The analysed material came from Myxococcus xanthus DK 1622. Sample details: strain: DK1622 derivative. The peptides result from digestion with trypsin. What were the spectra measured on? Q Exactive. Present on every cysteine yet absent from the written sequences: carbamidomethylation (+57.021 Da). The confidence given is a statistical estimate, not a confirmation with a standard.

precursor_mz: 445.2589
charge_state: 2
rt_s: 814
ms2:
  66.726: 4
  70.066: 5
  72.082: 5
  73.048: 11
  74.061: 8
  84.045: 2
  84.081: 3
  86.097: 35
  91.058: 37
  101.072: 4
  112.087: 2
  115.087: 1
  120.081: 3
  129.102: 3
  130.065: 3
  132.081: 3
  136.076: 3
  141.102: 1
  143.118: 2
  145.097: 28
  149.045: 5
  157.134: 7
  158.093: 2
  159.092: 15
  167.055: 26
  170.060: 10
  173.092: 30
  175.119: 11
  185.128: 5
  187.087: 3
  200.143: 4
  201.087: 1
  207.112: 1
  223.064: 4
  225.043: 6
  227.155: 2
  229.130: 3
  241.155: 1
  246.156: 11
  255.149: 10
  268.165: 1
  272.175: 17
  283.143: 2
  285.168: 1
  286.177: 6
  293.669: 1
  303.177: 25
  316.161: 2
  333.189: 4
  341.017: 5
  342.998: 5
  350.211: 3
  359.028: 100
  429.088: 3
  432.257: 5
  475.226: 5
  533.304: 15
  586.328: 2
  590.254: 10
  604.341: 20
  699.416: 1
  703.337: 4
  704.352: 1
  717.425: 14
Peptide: TALATVSAR [very high]
Modifications: none
Matched intensity: 36%
Neutral mass: 888.503 Da
Annotation:
72.08: immonium V
74.06: a1
86.10: immonium L/I
112.09: immonium R-17
145.10: a2
158.09: y1-17
173.09: b2
175.12: y1
229.13: y2-17
246.16: y2
268.17: b3-18
286.18: b3
293.67: y6-18^2+
316.16: y3-17
333.19: y3
350.21: y7-18^2+
432.26: y4
533.30: y5
586.33: y6-18
604.34: y6
699.42: y7-18
717.43: y7